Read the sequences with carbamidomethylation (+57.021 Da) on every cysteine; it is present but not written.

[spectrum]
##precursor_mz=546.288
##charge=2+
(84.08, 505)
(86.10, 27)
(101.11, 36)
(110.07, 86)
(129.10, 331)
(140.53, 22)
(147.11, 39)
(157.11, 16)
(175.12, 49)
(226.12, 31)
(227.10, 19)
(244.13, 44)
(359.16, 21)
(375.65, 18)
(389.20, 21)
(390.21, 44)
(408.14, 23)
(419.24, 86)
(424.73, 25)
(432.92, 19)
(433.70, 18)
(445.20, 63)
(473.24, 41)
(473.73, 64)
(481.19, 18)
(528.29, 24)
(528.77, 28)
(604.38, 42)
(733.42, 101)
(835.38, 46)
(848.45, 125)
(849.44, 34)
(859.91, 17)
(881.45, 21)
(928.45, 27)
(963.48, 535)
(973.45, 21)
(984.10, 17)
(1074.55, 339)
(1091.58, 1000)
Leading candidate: KDDETLSRK (near certain)
Formula: C44H78N14O18; Bond coverage: 5 of 8; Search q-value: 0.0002; Neutral mass: 1090.561 Da; Order not shown by the fragments: T5-R8
Ion assignments: 147.11 (y1), 604.38 (y5), 733.42 (y6), 848.45 (y7), 424.73 (y7(2+)), 963.48 (y8), 244.13 (b2), 359.16 (b3), 473.24 (b8(2+)), 129.10 (y1-H2O), 473.73 (y8-NH3(2+)), 226.12 (b2-H2O), 227.10 (b2-NH3), 928.45 (b8-NH3), 101.11 (a1), 1091.58 (precursor), 84.08 (immonium K-NH3), 86.10 (immonium L/I)

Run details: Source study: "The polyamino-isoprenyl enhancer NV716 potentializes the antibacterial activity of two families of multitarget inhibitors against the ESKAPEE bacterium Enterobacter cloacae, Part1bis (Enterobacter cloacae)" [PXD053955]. The sample was sourced from Enterobacter cloacae. Recorded for this sample: strain: ATCC 23355; material: cell lysate; extract: streptavidin enrichment of click-labelled proteins. Proteins were subjected to digestion with trypsin. Recorded on Q Exactive Plus. The peak lists were processed by MaxQuant, which moves fragments of known charge to their 1+ m/z.